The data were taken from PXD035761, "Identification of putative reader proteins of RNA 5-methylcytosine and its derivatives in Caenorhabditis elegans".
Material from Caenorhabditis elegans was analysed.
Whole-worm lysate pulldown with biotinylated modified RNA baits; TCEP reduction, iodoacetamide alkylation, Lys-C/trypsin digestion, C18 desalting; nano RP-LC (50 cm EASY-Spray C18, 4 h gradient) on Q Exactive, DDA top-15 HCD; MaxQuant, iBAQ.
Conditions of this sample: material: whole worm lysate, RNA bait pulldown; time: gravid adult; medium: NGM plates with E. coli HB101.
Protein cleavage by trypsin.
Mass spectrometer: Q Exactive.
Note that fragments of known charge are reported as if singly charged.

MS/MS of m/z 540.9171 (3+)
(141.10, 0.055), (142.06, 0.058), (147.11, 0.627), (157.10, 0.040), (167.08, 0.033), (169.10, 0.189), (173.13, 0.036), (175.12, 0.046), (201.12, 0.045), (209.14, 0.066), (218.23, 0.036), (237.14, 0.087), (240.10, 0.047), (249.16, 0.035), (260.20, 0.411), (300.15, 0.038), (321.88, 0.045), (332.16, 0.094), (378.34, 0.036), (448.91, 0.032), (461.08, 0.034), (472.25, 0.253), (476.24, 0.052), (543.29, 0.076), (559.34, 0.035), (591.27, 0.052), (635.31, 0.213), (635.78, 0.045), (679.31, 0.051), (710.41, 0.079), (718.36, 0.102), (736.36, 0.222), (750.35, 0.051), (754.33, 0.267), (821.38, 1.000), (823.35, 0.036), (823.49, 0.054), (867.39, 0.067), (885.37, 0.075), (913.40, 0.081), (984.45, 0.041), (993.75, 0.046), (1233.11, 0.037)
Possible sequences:
1. RSVEYTMYDNTNK - 99%
Modifications: none | Chemical formula: C68H105N19O25S | Theoretical neutral mass: 1619.7250 Da | Precursor error: +2.8 ppm | Intensity explained: 38% | Backbone bonds with an ion: 7 of 12 | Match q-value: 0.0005
Identified fragments: 147.11 = y1 | 472.25 = b4 | 476.24 = y4 | 591.27 = y5 | 635.31 = b5 | 718.36 = b6-18 | 736.36 = b6 | 754.33 = y6 | 867.39 = b7 | 885.37 = y7